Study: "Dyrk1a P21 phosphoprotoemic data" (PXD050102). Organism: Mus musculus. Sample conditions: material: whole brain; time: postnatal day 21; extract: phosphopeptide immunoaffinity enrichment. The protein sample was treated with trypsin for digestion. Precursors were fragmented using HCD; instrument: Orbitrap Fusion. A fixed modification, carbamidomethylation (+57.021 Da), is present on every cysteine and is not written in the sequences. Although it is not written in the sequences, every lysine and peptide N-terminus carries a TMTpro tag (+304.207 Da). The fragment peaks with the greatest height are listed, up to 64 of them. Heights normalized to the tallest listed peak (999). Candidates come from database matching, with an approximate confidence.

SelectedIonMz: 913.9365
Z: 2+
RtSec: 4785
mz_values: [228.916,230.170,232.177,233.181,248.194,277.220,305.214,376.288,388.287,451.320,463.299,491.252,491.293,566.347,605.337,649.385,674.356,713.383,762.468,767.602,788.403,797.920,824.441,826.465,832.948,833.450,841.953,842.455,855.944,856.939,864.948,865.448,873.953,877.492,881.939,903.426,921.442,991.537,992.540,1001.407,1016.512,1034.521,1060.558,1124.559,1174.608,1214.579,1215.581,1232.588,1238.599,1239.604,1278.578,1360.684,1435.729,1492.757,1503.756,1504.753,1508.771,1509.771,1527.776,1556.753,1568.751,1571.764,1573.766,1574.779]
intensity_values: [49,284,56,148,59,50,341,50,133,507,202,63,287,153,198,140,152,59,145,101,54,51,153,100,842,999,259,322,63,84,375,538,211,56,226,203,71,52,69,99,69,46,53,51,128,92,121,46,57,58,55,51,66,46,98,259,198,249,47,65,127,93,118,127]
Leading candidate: WNS(+79.97)NDLM(+15.99)DK
Probability correct: 0.99
Next best: n/a
Calculated mass: 1825.8567 Da
Share of listed intensity explained: 40%
Cleavages seen: 6 of 8
Protein match: Membrane-associated phosphatidylinositol transfer protein 2 (Pitpnm2, Q6ZPQ6)
Residues: 363-371
Organism: Mus musculus
Observed mass: 1825.858 Da
Labelled peaks:
- 451.320: y1+
- 566.347: y2+
- 713.383: y3+
- 826.465: y4+
- 491.293: b1+
- 605.337: b2+
- 1001.407: b5+
- 649.385: y3-CH4SO+
- 762.468: y4-CH4SO+
- 877.492: y5-CH4SO+
- 991.537: y6-CH4SO+
- 1124.559: y7-H3PO4+
- 1238.599: y8-H3PO4+
- 674.356: b3-H3PO4+
- 788.403: b4-H3PO4+
- 903.426: b5-H3PO4+
- 1016.512: b6-H3PO4+
- 1278.578: b8-H3PO4+
- 463.299: a1+
- 864.948: prec-H3PO4++
- 881.939: prec-CH4SO++
- 305.214: intact tag
- 865.448: prec-H3PO4++ 13C
- 1239.604: y8-H3PO4+ 13C